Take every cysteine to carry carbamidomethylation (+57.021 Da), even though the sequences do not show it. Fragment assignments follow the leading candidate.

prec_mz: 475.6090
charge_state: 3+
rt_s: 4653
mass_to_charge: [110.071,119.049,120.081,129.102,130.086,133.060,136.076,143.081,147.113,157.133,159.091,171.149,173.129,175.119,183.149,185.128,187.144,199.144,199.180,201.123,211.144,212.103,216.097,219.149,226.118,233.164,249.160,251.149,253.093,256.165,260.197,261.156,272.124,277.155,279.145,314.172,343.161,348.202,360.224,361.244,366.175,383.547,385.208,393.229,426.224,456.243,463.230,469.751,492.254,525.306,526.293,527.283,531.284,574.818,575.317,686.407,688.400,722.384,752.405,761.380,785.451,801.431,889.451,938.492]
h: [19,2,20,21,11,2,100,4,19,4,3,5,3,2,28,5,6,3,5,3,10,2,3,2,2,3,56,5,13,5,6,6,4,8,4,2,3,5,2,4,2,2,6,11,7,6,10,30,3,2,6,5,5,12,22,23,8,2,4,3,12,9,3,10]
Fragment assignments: 147.11 = y1 | 261.16 = y2 | 360.22 = y3 | 575.32 = y5 | 688.40 = y6 | 785.45 = y7 | 393.23 = y7 2+ | 185.13 = b2 | 256.17 = b3 | 385.21 = b4 | 129.10 = y1-H2O | 130.09 = y1-NH3 | 157.13 = a2
Peptide: IAAEIAAPLSQVNK
Certainty: very high, 99%
Calculated monoisotopic mass: 1423.8035 Da
Mass error: +1.2 ppm
Share of listed intensity explained: 22%
Bonds covered: 9 of 13
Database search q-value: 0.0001
Measured neutral mass: 1423.805 Da
Order not shown by the fragments: I1-A2, I5-A7, S10-Q11

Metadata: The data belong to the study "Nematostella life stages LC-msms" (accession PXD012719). The sample was sourced from Nematostella vectensis. Digestion: trypsin. Which instrument and fragmentation? Q Exactive and HCD.